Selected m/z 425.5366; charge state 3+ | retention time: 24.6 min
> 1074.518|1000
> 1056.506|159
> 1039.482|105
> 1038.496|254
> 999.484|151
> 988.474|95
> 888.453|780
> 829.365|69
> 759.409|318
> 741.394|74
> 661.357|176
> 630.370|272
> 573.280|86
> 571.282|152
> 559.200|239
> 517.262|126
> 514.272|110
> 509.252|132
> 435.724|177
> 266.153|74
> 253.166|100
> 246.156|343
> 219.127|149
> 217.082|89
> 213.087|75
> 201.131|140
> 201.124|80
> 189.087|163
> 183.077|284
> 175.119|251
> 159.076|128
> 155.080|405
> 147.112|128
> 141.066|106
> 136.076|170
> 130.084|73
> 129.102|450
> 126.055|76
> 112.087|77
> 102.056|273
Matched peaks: y9 (1074.518), y7 (888.453), y2 (246.156), y6 (759.409), b2-18 (183.077), a1 (102.056), y5 (630.370), y1 (175.119), y7-18^2 (435.724), y9-18 (1056.506), y8-18 (999.484), y8^2 (509.252), y4-17 (514.272), y10^2 (573.280), immonium R-17 (112.087), y6-18 (741.394), y4^2 (266.153)
Interpretation: EAGEEEVREAR
Assignment confidence: confident
Other candidates: none close
Chemical formula: C50H83N17O22
Calculated monoisotopic mass: 1273.5899 Da
Bonds covered: 9 of 10
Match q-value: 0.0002
Stretches of unproven order: R8-E9

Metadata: The study examines the role of acylamino acid-releasing enzymes (AARE), proteases acting on oxidized proteins, in plant ageing in the moss Physcomitrella and in Arabidopsis. Proteomics here covers immunoprecipitations of Citrine-tagged PpAARE isoforms from Physcomitrella protonema to identify the tagged protein and its interaction partners, including other AARE isoforms. Protonema extracts; anti-GFP (GFP-Trap) immunoprecipitation of Citrine-tagged AARE; SDS-PAGE band excision or on-bead trypsin digestion, C18 StageTips; nanoLC-MS/MS on Orbitrap Q Exactive Plus; Mascot and MaxQuant label-free quantification. The sample: organism: Physcomitrella patens. Proteins were proteolysed with trypsin.